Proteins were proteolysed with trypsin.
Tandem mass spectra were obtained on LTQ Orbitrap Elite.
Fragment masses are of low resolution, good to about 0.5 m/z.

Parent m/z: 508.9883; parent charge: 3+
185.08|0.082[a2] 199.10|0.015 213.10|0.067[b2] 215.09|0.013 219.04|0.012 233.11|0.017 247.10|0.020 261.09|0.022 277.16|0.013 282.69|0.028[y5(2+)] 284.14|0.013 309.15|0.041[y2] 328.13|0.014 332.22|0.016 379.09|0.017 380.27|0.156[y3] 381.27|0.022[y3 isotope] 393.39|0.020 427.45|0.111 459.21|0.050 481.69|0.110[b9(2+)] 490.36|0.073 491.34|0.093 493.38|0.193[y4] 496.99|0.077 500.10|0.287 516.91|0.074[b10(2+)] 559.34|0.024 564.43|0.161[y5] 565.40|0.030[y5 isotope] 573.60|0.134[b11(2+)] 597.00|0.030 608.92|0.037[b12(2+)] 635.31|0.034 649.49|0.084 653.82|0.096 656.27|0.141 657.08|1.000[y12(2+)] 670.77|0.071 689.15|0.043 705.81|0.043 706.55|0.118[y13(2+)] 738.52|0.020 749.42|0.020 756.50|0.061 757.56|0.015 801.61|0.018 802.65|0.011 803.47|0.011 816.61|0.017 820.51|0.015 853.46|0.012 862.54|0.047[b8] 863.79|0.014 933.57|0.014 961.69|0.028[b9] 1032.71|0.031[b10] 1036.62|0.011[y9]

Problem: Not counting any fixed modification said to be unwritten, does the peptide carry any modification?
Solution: Yes. Mods: a SILAC label on K5 and a heavy SILAC label on R14.

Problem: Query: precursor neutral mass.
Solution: Neutral mass = 3 × (m/z − 1.00728) = 1523.943 Da.

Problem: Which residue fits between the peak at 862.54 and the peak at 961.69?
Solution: The distance between the peaks is 99.15, which fits the residue mass of valine (V), 99.07.

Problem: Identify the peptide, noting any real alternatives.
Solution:
1. IVGSK[+4.0251]PLYVALAQR[+6.0201] [almost certain]

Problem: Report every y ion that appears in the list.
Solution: y2, y3, y4, y5, y9, y12 and y13.

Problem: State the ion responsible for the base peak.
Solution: That's y12(2+) at m/z 657.08, in other words the last 12 residues (GSKPLYVALAQR), charge 2+.